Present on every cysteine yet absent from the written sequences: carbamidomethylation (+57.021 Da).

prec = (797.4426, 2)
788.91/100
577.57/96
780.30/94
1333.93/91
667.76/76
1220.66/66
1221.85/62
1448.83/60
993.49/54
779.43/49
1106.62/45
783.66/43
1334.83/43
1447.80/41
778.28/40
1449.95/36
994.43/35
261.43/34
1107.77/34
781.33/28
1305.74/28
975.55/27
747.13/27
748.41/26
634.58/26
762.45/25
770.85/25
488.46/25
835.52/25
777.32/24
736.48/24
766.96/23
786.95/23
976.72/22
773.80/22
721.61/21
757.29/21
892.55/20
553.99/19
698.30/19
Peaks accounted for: 488.46: b4+, 553.99: y10++, 667.76: y12++, 762.45: b7-NH3+, 779.43: b7+, 788.91: p-H2O++, 1106.62: y10+, 1107.77: y10+ 13C, 1220.66: b11+, 1447.80: b13+
Putative IDs:
  CVLN(deam)PPPQSLLNLK, probability 95%
Molecular formula: C71H120N18O21S | Mass error: +6.9 ppm | Matched intensity: 30% | Bonds covered: 5 of 13 | Observed mass: 1592.871 Da

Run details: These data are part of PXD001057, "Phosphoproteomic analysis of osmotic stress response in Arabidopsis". Sample species: Arabidopsis thaliana. Run on LTQ Orbitrap. Fragment tolerance: 0.5 m/z.